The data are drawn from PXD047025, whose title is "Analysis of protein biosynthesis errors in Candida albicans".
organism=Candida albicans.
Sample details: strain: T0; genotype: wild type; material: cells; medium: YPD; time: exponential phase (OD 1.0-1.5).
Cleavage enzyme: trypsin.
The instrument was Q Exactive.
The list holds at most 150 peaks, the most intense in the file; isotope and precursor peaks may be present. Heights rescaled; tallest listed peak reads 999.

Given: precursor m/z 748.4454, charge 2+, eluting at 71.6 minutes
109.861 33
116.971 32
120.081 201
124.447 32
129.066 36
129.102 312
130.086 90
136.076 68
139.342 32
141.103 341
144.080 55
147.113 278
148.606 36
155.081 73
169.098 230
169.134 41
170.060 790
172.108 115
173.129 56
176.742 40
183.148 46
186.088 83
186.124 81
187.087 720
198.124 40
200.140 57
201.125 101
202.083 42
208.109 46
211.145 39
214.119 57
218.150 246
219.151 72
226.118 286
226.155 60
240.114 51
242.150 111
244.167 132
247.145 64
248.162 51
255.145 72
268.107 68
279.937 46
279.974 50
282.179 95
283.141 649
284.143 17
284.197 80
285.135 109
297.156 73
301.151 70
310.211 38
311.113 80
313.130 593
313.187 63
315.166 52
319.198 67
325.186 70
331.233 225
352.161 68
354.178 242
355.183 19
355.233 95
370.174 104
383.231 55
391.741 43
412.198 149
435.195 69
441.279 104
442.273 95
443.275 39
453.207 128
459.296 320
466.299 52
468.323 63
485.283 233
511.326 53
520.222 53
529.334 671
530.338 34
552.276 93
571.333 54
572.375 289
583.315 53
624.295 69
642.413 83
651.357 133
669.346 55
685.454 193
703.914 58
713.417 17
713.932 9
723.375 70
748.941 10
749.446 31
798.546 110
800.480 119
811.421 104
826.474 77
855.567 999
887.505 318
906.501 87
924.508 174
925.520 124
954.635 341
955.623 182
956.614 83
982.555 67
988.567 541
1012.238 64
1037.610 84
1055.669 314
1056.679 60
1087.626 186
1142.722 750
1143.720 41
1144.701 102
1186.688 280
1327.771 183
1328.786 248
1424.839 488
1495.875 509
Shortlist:
* APGQSTVGLLIQLAK: secure, 99%
Molecular formula: C67H118N18O20 | Precursor error: -0.5 ppm | Bonds covered: 14 of 14 | Protein: Mitochondrial thiamine pyrophosphate carrier 1 (MIR1, Q5AP79) | Position in protein: 249-263
Annotated peaks: 147.11 y1+, 218.15 y2+, 331.23 y3+, 459.30 y4+, 572.38 y5+, 685.45 y6+, 798.55 y7+, 855.57 y8+, 954.64 y9+, 1055.67 y10+, 1142.72 y11+, 1327.77 y13+, 1424.84 y14+, 169.10 b2+, 226.12 b3+, 354.18 b4+, 811.42 b9+, 924.51 b10+, 1037.61 b11+, 129.10 y1-H2O+, 130.09 y1-NH3+, 200.14 y2-H2O+, 201.13 y2-NH3+, 441.28 y4-H2O+, 442.27 y4-NH3+, 703.91 y14-H2O++, 208.11 b3-H2O+, 624.30 b7-NH3+, 906.50 b10-H2O+, 141.10 a2+, 198.12 a3+, 283.14 int(PGQ), 284.20 int(GLL), 313.19 int(QLA), 355.23 int(LIQ), 370.17 int(PGQS), 219.15 y2+ M+1, 284.14 int(PGQ) M+1, 355.18 b4+ M+1, 443.28 y4-NH3+ M+1, 1056.68 y10+ M+1, 1143.72 y11+ M+1